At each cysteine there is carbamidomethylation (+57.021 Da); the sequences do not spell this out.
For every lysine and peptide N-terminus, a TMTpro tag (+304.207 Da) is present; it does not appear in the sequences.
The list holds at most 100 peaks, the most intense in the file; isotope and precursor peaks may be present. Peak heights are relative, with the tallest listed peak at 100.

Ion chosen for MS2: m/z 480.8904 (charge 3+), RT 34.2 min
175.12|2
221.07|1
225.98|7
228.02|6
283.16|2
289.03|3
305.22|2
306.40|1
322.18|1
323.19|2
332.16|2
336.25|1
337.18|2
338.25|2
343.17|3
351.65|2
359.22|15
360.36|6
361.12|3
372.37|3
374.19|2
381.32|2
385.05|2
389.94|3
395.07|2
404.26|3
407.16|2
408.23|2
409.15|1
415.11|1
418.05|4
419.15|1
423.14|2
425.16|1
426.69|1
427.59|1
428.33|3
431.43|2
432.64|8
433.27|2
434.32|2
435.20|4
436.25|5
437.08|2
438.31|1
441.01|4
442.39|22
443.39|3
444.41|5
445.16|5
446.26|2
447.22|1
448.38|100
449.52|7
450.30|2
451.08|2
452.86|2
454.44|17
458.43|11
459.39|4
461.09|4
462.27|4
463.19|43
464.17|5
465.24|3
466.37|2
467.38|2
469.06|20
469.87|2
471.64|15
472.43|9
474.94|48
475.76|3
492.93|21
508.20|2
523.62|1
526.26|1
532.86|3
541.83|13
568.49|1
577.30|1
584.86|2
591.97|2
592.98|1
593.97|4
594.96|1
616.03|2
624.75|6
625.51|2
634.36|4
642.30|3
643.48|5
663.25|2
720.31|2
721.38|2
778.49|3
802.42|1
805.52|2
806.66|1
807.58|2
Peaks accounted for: y3 +PSR 359.22, b1 +Q 433.27, b4 +GSG 634.36, b5 +S 721.38, b6 +G 778.49, b7^2+ +H 458.43, b8^2+ +S[Phospho] 541.83, y4-H3PO4 428.33, y4-H2O 508.20, b8-H3PO4^2+ 492.93, precursor-H3PO4^3+ 448.38, precursor-H2O^3+ 474.94
Ranking: {"QGSGSGHS[Phospho]PSR": "99%"}
PTMs: phosphorylation on S8
Chemical formula: C48[13C]7H91N18[15N]2O23P
Calculated monoisotopic mass: 1439.6479 Da
Share of listed intensity explained: 39%
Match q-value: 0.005
Protein: Hornerin (HRNR, Q86YZ3)

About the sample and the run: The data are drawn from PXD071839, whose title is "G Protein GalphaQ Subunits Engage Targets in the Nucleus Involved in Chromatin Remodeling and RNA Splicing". Material from Homo sapiens was analysed. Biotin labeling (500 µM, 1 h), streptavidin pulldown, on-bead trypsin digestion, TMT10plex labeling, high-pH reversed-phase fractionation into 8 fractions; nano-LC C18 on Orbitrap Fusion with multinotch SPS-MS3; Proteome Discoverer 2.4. Recorded for this sample: strain: HEK293A; material: cells; extract: streptavidin pulldown of biotinylated proteins; multiplexed conditions: Galphaq(Q209L)-TurboID, Galphaq(wild type)-TurboID, TurboID-CaaX control. The proteins were cleaved with trypsin. Tandem mass spectra were obtained on Orbitrap Fusion by means of CID fragmentation. MS2 resolution: low (0.5 m/z tolerance).